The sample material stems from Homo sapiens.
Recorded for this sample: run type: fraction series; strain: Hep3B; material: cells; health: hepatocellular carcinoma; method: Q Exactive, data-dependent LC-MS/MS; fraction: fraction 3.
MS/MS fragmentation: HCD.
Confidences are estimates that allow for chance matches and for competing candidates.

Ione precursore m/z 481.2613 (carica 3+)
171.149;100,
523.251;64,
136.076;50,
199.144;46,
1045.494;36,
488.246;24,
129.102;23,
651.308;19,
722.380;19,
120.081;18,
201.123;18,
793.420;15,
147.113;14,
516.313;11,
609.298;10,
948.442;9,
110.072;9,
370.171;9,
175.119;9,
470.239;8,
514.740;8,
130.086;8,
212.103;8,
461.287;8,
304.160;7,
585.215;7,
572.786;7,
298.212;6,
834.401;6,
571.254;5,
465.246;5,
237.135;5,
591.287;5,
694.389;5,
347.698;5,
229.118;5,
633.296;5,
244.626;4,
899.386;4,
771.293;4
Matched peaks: 129.102 is y1-H2O, 130.086 is y1-NH3, 147.113 is y1, 171.149 is a2, 199.144 is b2, 212.103 is internal-PN, 298.212 is b3, 461.287 is y3, 514.740 is y8-NH3^2, 523.251 is y8^2, 572.786 is y9^2, 585.215 is internal-PNEED, 771.293 is internal-PNEEDW, 834.401 is y6, 948.442 is y7, 1045.494 is y8
Proposed peptide: VVVVPNEEDWKK
Estimated confidence: 0.99
PTMs: none
Elemental formula: C66H104N16O20
Precursor mass error: +0.5 ppm
Explained intensity: 57%
Bonds covered: 7 of 11
Residues the ladder does not order: E7-D9, W10-K11